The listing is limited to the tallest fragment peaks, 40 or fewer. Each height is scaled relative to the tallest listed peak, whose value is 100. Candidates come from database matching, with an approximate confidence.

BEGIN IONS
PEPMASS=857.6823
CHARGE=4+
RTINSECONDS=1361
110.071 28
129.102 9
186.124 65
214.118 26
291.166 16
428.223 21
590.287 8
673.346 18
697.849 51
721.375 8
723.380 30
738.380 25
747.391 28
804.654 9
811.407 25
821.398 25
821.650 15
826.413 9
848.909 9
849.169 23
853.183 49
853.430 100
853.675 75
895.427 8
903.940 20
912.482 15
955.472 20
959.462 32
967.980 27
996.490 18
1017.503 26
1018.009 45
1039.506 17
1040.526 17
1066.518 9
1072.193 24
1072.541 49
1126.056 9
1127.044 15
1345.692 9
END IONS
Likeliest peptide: NVVEVREEHSSKVQTSLC[+57.0215]PAHQDKLQHGSK [90%]
Molecular formula: C143H235N47O49S | Matched intensity: 75% | Source protein: Semenogelin-1 (SEMG1, P04279) | Position in protein: 222-251 | Precursor neutral mass: 3426.700 Da
Fragment annotation: 291.166 y3, 428.223 y4, 912.482 y8, 1040.526 y9, 1345.692 y12, 673.346 y12^2, 853.430 y15^2, 903.940 y16^2, 967.980 y17^2, 1017.503 y18^2, 721.375 y19^3, 1072.193 y28^3, 214.118 b2, 955.472 b8, 590.287 b10^2, 697.849 b12^2, 747.391 b13^2, 811.407 b14^2, 1126.056 b20^2, 129.102 y1-18, 895.427 y16-17^2, 959.462 y17-17^2, 1072.541 y19-18^2, 738.380 b13-18^2, 186.124 a2, 853.183 prec-18^4, 110.071 immonium H, 1018.009 y18^2 iso1

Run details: Taxon: Homo sapiens. Conditions of this sample: material: ejaculated spermatozoa. Fragmentation used: HCD.